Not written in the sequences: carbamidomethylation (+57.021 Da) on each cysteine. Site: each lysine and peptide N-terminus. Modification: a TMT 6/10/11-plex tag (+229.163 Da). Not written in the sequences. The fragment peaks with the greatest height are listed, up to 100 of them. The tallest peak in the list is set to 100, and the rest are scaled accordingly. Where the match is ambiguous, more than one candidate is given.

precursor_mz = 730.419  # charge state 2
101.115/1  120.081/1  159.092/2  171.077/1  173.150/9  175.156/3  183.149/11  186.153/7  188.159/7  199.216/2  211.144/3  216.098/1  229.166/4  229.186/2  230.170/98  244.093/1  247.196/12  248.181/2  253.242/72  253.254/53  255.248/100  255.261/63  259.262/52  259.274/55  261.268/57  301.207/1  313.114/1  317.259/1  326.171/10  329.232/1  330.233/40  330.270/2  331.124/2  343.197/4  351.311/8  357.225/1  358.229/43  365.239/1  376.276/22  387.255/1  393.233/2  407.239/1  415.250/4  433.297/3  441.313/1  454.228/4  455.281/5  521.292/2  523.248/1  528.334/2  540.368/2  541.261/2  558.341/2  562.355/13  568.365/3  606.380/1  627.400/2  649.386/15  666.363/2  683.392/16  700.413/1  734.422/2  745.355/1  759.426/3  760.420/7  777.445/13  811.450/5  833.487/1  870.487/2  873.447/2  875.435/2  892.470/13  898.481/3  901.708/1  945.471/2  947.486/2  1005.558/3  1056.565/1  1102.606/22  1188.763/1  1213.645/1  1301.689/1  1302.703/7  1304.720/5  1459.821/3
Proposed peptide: QPIDQSWK (almost certain)
Modifications: only the fixed ones
Elemental formula: C61[13C]8H108N14[15N]2O18
Intensity explained: 37%
Bonds covered: 7 of 7
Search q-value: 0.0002
From protein: methylmalonyl-CoA mutase (MGAL_10B076692, A0A8B6HIH7)
Location: 31-38
Order not shown by the fragments: none
Annotation:
- imm. W, 159.092
- cleaved tag, 230.170
- int DQS-H2O, 313.114
- int PID, 326.171
- a1+, 330.233
- int DQS, 331.124
- b1+, 358.229
- y1+, 376.276
- int PIDQ, 454.228
- b2+, 455.281
- a3+, 540.368
- int PIDQS, 541.261
- y2+, 562.355
- b3+, 568.365
- y3+, 649.386
- b4-NH3+, 666.363
- b4+, 683.392
- y4-NH3+, 760.420
- y4+, 777.445
- b5+, 811.450
- a6+, 870.487
- y5+, 892.470
- b6+, 898.481
- y6+, 1005.558
- y7+, 1102.606
- p+, 1459.821

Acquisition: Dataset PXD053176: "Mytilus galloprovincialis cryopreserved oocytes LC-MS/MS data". Sample species: Mytilus galloprovincialis. Protease: trypsin. Instrument for these spectra: LTQ Orbitrap Elite.